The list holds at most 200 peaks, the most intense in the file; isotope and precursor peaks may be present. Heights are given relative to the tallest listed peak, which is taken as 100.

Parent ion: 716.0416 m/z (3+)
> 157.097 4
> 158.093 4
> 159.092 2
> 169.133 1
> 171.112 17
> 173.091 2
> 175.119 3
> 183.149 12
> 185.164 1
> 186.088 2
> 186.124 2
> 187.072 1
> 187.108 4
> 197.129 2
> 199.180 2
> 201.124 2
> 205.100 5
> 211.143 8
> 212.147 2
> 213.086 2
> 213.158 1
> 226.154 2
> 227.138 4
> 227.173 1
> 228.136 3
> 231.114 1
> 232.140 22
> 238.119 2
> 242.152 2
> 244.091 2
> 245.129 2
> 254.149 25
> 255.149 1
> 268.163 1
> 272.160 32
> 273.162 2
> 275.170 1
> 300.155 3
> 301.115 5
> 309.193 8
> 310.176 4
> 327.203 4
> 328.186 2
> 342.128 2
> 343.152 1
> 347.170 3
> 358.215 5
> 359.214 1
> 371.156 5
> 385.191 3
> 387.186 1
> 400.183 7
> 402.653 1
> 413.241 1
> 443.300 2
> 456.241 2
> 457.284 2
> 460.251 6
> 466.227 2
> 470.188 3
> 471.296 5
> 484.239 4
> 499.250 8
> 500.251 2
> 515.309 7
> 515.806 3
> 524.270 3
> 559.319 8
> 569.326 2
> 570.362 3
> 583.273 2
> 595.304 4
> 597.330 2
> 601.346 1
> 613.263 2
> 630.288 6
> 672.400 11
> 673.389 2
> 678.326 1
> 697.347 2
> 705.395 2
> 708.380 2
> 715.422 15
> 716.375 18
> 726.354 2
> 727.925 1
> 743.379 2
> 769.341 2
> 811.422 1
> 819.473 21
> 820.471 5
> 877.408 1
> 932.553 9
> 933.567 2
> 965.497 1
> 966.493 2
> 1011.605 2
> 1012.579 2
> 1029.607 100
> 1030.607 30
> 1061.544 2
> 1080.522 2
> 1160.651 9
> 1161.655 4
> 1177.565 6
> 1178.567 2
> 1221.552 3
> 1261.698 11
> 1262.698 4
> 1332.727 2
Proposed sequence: (+57.02)-GADVVMILLPDEQIADVYK
Confidence in the match: 0.40
Measured neutral mass: 2145.103 Da
Assignments: 158.093 a2, 186.088 b2, 301.115 b3, 310.176 y2, 400.183 b4, 499.250 b5, 500.251 b5 isotope, 524.270 y4, 595.304 y5, 630.288 b6, 708.380 y6, 743.379 b7, 965.497 y8, 1080.522 y9, 1177.565 y10, 1178.567 y10 isotope

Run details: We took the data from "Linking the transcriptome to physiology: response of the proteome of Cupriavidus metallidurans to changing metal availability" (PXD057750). This one is from Cupriavidus metallidurans CH34. Sample conditions: medium: Tris-buffered mineral salt medium with sodium gluconate. Proteins were proteolysed with trypsin. Fragmentation: HCD; instrument: Orbitrap Exploris 480.